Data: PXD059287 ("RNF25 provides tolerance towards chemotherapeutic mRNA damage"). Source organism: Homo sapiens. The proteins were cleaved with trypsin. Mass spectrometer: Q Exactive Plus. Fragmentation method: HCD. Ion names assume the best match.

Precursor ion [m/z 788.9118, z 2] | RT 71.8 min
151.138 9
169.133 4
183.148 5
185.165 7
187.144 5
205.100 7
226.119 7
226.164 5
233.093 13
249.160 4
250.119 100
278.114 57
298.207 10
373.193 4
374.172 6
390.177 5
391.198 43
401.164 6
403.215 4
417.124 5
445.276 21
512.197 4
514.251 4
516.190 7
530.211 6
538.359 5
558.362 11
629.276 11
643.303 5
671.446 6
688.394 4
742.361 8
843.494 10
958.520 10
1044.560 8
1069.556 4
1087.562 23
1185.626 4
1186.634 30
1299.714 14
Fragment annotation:
ion	m/z
y1	151.138
a2	250.119
b2	278.114
y2	298.207
b3-NH3	374.172
b3	391.198
internal VEDG	401.164
internal EDGD	417.124
y3	445.276
y4	558.362
y5	671.446
y7	843.494
y8	958.520
y9-H2O	1069.556
y9	1087.562
y10	1186.634
y11	1299.714
Interpretation: NYIVEDGDIIFFK(+4)
Assignment confidence: 99%
Formula: C75H105[2H]4N15O22; Calculated mass: 1575.8123 Da; Intensity explained: 73%; Backbone bonds with an ion: 10 of 12; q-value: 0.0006; Source protein: Obg-like ATPase 1 (OLA1, Q9NTK5)